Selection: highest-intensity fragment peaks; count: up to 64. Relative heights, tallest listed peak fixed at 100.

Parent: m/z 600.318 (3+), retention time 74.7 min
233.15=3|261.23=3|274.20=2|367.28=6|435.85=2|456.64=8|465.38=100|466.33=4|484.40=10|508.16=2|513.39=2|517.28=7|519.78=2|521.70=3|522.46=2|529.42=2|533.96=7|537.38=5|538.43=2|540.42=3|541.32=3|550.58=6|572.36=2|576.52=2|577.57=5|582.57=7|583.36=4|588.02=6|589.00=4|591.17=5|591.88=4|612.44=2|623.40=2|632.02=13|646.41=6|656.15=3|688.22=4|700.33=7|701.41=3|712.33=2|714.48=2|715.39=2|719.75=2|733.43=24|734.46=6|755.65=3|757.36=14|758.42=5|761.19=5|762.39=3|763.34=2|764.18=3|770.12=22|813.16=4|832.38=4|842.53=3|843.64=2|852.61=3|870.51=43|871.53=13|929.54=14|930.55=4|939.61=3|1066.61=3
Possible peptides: {"FLYLYGLPVSENEVR": 0.99}
Molecular formula: C85H127N19O24; Calculated monoisotopic mass: 1797.9301 Da; Intensity explained: 70%; Cleavages seen: 10 of 14; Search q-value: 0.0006; Protein match: Leucyl aminopeptidase (Aminopeptidase T) (SAMN02745229_00281, A0A1M5QEV9); Position in protein: 191-205
Labelled peaks:
233.15=3 (?)|261.23=3 (b2)|274.20=2 (y2)|367.28=6 (?)|435.85=2 (?)|456.64=8 (y8-H2O++ or y8-NH3++)|465.38=100 (y8++)|466.33=4 (?)|484.40=10 (b8++)|508.16=2 (?)|513.39=2 (?)|517.28=7 (y4)|519.78=2 (?)|521.70=3 (?)|522.46=2 (?)|529.42=2 (?)|533.96=7 (?)|537.38=5 (b4)|538.43=2 (b4 M+1)|540.42=3 (?)|541.32=3 (?)|550.58=6 (?)|572.36=2 (?)|576.52=2 (?)|577.57=5 (?)|582.57=7 (?)|583.36=4 (?)|588.02=6 (?)|589.00=4 (?)|591.17=5 (?)|591.88=4 (?)|612.44=2 (?)|623.40=2 (?)|632.02=13 (y11++)|646.41=6 (y5)|656.15=3 (?)|688.22=4 (?)|700.33=7 (b5)|701.41=3 (b5 M+1)|712.33=2 (?)|714.48=2 (?)|715.39=2 (y6-H2O)|719.75=2 (?)|733.43=24 (y6)|734.46=6 (y6 M+1)|755.65=3 (?)|757.36=14 (b6)|758.42=5 (b6 M+1)|761.19=5 (?)|762.39=3 (?)|763.34=2 (?)|764.18=3 (?)|770.12=22 (y13++)|813.16=4 (?)|832.38=4 (y7)|842.53=3 (?)|843.64=2 (?)|852.61=3 (?)|870.51=43 (b7)|871.53=13 (b7 M+1)|929.54=14 (y8)|930.55=4 (y8 M+1)|939.61=3 (?)|1066.61=3 (b9)

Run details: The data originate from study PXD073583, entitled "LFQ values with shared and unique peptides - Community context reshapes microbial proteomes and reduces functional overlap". Synthetic consortia of gut-derived bacteria were grown as single cultures, pairwise cultures and four-member communities in YCFA medium with wheat straw fiber or fructose as the carbon source. Proteomes of cell pellets and supernatants were profiled to test how community partners, versus carbon source, shape each species' protein abundance and functional overlap. Sample details: medium: YCFA medium. Proteolytic enzyme: trypsin. Fragmentation used: CID. Fragment m/z values are accurate only to about 0.5.